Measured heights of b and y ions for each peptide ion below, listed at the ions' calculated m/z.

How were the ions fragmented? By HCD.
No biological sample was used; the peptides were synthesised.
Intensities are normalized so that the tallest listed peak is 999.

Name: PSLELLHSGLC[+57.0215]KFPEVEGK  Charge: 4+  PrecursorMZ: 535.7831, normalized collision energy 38
147.113 305 y1
185.092 287 b2
204.134 448 y2
298.176 107 b3
329.674 401 y6++
333.177 280 y3
395.727 64 b7++
403.208 27 y7++
427.219 290 b4
432.245 328 y4
467.753 119 b9++
524.295 45 b10++
540.303 186 b5
561.288 227 y5
603.813 30 y10++
653.387 64 b6
658.341 999 y6
665.340 45 b18+++
668.358 80 b12++
675.840 68 y12++
741.892 29 b13++
744.369 70 y13++
790.446 51 b7
800.911 47 y14++
805.409 133 y7
857.453 29 y15++
933.504 36 y8
934.499 76 b9
1047.583 38 b10

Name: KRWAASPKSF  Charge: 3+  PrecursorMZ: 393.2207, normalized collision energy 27
166.086 593 y1
236.145 34 b3++
239.637 209 y4++
253.118 435 y2
271.664 103 b4++
283.153 106 y5++
285.203 43 b2
307.182 106 b5++
350.698 148 b6++
381.213 247 y3
399.224 149 b7++
463.272 412 b8++
478.266 999 y4
506.788 311 b9++
525.280 527 y9++
542.320 134 b4
565.298 477 y5
613.357 184 b5
636.335 163 y6
700.389 283 b6
707.372 30 y7
797.442 53 b7

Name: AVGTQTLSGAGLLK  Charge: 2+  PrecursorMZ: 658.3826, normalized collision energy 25
147.113 122 y1
171.113 497 b2
228.134 141 b3
260.197 152 y2
329.182 257 b4
373.281 34 y3
430.302 154 y4
457.241 135 b5
494.295 123 y10++
501.340 57 y5
544.819 111 y11++
558.288 92 b6
558.361 370 y6
573.330 164 y12++
622.864 131 y13++
645.393 999 y7
671.372 81 b7
758.404 35 b8
758.477 534 y8
815.426 4 b9
859.525 981 y9
886.463 38 b10
943.484 20 b11
987.583 530 y10
1056.568 31 b12
1088.631 100 y11
1145.652 815 y12
1169.652 26 b13
1244.721 3 y13

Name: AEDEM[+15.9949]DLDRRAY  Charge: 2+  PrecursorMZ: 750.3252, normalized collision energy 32
182.081 58 y1
201.087 208 b2
253.118 25 y2
316.114 207 b3
397.219 806 y6++
409.219 149 y3
445.157 126 b4
454.733 140 y7++
528.251 83 y8++
565.320 999 y4
592.772 415 y9++
624.270 81 b10++
650.285 190 y10++
659.788 82 b11++
707.219 80 b6
793.432 110 y6
935.330 59 b8